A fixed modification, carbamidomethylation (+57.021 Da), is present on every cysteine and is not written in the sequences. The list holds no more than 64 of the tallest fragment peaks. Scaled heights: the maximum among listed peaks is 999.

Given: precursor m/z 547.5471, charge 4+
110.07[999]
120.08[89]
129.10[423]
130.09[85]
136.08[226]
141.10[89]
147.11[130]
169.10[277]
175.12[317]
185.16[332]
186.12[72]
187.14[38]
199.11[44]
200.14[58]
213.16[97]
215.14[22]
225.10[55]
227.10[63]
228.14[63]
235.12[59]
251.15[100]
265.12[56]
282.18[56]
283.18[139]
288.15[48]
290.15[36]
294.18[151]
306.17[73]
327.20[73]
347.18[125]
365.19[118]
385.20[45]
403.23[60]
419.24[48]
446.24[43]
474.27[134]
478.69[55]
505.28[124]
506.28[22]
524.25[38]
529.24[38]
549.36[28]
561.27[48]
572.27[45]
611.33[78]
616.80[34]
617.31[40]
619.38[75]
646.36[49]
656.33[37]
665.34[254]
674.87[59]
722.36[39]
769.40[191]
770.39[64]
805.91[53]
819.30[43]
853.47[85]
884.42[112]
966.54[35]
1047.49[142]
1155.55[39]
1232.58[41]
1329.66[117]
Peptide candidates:
* VINLHPALPGKYDGTHAIDR (99%)
Modifications: none; Formula: C98H155N29O28; Monoisotopic mass: 2186.1596 Da; Error: -0.2 ppm; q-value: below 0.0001; Organism: Neurospora crassa; Precursor neutral mass: 2186.159 Da; Order not shown by the fragments: V1-I2, L4-H5, P6-L8, G10-K11, G14-T15
Fragment ions:
110.07[999] (H immonium)
120.08[89] (?)
129.10[423] (?)
130.09[85] (?)
136.08[226] (Y immonium)
141.10[89] (internal PA-CO)
147.11[130] (?)
169.10[277] (internal PA)
175.12[317] (y1+)
185.16[332] (a2+)
186.12[72] (internal GK)
187.14[38] (?)
199.11[44] (?)
200.14[58] (internal IN-CO)
213.16[97] (b2+)
215.14[22] (?)
225.10[55] (?)
227.10[63] (?)
228.14[63] (internal IN)
235.12[59] (internal HP)
251.15[100] (internal LH)
265.12[56] (?)
282.18[56] (internal PAL)
283.18[139] (internal PGK)
288.15[48] (?)
290.15[36] (y2+)
294.18[151] (?)
306.17[73] (y5++)
327.20[73] (b3+)
347.18[125] (?)
365.19[118] (internal NLH)
385.20[45] (y7++)
403.23[60] (y3+)
419.24[48] (internal LHPA)
446.24[43] (internal PGKY)
474.27[134] (y4+)
478.69[55] (?)
505.28[124] (?)
506.28[22] (?)
524.25[38] (y9++)
529.24[38] (?)
549.36[28] (?)
561.27[48] (internal PGKYD)
572.27[45] (?)
611.33[78] (y5+)
616.80[34] (y11++)
617.31[40] (y11++ isotope)
619.38[75] (?)
646.36[49] (?)
656.33[37] (y12-H2O++)
665.34[254] (y12++)
674.87[59] (?)
722.36[39] (?)
769.40[191] (y7+)
770.39[64] (?)
805.91[53] (y15++)
819.30[43] (?)
853.47[85] (?)
884.42[112] (y8+)
966.54[35] (?)
1047.49[142] (y9+)
1155.55[39] (?)
1232.58[41] (?)
1329.66[117] (y12+)

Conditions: This sample is of Neurospora crassa origin. The sample: strain: FGSC 2489; genotype: wild type; medium: Vogel's salts, pre-grown on 2% sucrose; treatment: D-xylose; dose: 2 mM; time: 2 minute. Enzymatic digestion was performed using trypsin. Spectrometer: Q Exactive.